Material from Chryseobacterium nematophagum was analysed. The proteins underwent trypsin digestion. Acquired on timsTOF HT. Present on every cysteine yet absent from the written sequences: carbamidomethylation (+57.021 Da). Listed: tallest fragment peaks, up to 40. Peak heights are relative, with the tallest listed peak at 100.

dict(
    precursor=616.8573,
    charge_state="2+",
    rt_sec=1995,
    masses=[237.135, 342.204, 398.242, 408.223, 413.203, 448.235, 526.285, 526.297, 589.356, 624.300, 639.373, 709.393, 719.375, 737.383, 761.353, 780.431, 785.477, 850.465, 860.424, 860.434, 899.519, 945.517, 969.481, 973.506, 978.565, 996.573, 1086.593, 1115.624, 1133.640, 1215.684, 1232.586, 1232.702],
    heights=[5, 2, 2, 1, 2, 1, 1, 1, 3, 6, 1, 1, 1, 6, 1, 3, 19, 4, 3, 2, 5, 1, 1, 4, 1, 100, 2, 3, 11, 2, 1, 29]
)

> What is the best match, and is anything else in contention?
#1 VHPNPVTDILK [high, 99%]

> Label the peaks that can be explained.
589.356 y5; 785.477 y7; 899.519 y8; 996.573 y9; 1133.640 y10; 237.135 b2; 448.235 b4; 860.424 b8; 973.506 b9; 1086.593 b10; 978.565 y9-H2O; 1115.624 y10-H2O; 945.517 a9; 1232.702 prec; 342.204 int(DIL); 408.223 int(PNPV); 413.203 int(PVTD); 526.285 int(PVTDI); 624.300 int(PNPVTD); 639.373 int(PVTDIL)

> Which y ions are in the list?
y5, y7, y8, y9 and y10.

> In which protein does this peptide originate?
T9SS C-terminal target domain-containing protein (D1631_11725, A0A3M7TGC1), residues 371 to 381 (other genes whose proteins hold it: 1).

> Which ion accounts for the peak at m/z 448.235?
m/z 448.235 is labelled b4, which refers to the first 4 residues (VHPN), charge 1+.

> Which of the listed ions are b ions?
b2, b4, b8, b9 and b10.